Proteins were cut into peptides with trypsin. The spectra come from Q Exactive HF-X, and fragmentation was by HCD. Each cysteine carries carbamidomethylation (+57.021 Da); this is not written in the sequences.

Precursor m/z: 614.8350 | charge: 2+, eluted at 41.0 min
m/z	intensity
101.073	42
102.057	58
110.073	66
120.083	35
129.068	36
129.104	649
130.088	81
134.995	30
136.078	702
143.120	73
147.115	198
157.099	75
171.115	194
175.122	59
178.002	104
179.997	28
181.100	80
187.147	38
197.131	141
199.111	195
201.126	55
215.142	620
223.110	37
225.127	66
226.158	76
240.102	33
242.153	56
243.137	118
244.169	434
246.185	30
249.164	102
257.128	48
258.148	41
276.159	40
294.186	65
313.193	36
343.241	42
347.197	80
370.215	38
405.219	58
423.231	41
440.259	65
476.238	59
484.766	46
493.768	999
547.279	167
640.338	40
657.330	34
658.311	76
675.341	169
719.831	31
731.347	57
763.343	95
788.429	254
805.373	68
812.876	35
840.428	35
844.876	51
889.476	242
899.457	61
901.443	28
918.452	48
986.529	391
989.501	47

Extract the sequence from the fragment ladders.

The precursor has m/z 614.8350 and charge 2+, which gives a neutral mass of 1227.655 Da.

Reading from the C-terminal end, the y series starts at water plus a proton (19.018):
y1 147.115: +128.097 = K
y2 276.159: +129.044 = E
y3 347.197: +71.038 = A
y4 476.238: +129.041 = E
y5 547.279: +71.041 = A
y6 675.341: +128.062 = Q
y7 788.429: +113.088 = L/I
y8 889.476: +101.047 = T
y9 986.529: +97.053 = P
The whole peptide (MH+) lies 242.13 above the last y ion, matching possibly E + L/I, or K + N

That gives [242.13]PTLQAEAEK; these steps do not settle the rest. Any L could be I.

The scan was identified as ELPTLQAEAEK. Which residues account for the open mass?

242.13: EL, 242.127 by calculation
Total: 1227.635 Da calculated, 1227.655 Da from the precursor.

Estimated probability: 99%
Assignments:
101.073 immonium Q
102.057 a1
129.104 y1-H2O
130.088 y1-NH3
147.115 y1
171.115 internal PT-CO
181.100 internal PT-H2O
199.111 internal PT
215.142 a2
225.127 b2-H2O
242.153 internal LQ
243.137 b2
258.148 y2-H2O
276.159 y2
313.193 internal LQA
347.197 y3
423.231 b4-H2O
440.259 internal PTLQ
476.238 y4
484.766 y9-H2O^2
493.768 y9^2
547.279 y5
640.338 internal PTLQAE
657.330 y6-H2O
658.311 y6-NH3
675.341 y6
788.429 y7
889.476 y8
986.529 y9